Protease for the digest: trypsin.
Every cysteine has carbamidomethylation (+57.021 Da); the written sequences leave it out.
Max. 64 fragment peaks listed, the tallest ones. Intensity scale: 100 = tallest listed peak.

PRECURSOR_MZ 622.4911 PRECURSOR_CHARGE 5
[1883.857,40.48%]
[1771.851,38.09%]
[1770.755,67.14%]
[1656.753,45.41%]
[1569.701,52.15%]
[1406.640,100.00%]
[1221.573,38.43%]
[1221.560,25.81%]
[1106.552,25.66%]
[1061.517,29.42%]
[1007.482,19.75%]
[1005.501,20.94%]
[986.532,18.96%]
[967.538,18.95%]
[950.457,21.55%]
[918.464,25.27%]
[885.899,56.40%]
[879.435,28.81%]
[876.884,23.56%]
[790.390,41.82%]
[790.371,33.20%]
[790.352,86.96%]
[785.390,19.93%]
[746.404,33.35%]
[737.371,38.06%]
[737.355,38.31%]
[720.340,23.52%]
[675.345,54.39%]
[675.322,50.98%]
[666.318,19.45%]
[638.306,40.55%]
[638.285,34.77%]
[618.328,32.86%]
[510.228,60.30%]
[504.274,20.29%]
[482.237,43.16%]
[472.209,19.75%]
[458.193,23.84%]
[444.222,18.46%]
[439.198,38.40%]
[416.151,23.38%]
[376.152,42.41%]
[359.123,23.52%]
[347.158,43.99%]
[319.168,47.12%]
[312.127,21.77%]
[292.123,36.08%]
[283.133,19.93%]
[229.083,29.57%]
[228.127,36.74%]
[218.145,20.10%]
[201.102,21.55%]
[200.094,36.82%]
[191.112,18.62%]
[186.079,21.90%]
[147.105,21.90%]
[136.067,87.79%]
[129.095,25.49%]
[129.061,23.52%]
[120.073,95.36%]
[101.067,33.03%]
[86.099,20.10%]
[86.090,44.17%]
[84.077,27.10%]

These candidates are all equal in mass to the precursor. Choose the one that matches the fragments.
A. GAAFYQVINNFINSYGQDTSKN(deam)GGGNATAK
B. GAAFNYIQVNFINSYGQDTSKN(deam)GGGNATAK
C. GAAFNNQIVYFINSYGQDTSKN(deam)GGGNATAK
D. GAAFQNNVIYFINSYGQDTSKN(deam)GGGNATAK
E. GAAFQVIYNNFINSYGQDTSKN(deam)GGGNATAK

Answer: A

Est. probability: 0.99
Annotation: 86.099 imm(L/I) | 101.067 y2-NH3^2 | 439.198 internal FYQ | 482.237 a5 | 504.274 y5 | 510.228 b5 | 618.328 y7 | 638.285 b6 | 666.318 y14-H2O^2 | 675.322 y14^2 | 675.345 y8 | 720.340 b7-NH3 | 737.355 b7 | 790.371 y9 | 876.884 y18-H2O^2 | 885.899 y18^2 | 918.464 y10 | 1005.501 y11 | 1061.517 b10-NH3 | 1106.552 y12 | 1221.573 y13 | 1406.640 y15 | 1569.701 y16 | 1656.753 y17 | 1770.755 y18 | 1883.857 y19